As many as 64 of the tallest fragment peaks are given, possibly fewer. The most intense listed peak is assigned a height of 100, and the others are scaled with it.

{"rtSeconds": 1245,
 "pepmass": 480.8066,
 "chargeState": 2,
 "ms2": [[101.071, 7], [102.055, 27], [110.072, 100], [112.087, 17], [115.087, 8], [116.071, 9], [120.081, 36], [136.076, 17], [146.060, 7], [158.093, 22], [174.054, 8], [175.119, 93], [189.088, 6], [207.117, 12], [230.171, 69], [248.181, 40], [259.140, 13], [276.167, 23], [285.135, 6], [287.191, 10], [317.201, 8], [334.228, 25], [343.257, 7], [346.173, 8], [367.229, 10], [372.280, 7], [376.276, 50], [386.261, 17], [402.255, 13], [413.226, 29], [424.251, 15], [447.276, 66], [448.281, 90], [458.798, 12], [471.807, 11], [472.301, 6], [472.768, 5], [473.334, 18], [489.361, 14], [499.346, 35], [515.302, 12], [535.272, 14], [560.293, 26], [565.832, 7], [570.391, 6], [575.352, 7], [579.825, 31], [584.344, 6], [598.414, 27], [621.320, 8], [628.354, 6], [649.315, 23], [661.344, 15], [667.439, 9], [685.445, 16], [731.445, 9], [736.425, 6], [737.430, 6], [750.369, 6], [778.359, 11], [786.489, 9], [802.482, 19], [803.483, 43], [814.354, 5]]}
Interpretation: [TMT6plex]-GVIVSTR
Est. probability: 99%
Not ruled out: none
Modifications: a TMT 6/10/11-plex tag on the N-terminus
Elemental formula: C39[13C]4H78N11[15N]O12
Calculated monoisotopic mass: 959.5967 Da
Precursor neutral mass: 959.599 Da
Stretches of unproven order: none
Fragment ions: 112.087: imm R-NH3; 158.093: y(1)-NH3; 175.119: y(1); 230.171: tag ion; 259.140: y(2)-NH3; 276.167: y(2); 287.191: b(1); 346.173: y(3)-NH3; 386.261: b(2); 499.346: b(3); 575.352: y(5); 598.414: b(4); 667.439: b(5)-H2O; 685.445: b(5); 786.489: b(6)

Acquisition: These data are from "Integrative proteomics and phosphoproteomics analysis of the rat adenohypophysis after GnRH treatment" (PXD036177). The specimen is from Rattus norvegicus. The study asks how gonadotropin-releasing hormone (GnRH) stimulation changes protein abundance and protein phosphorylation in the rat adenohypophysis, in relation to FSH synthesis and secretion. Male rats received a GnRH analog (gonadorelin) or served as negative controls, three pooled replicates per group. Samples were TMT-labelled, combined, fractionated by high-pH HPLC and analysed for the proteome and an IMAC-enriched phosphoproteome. The sample: material: adenohypophysis; multiplexed conditions: negative control and GnRH (gonadorelin) treated. The protease here was trypsin. The spectra come from Q Exactive HF, and fragmentation was by HCD.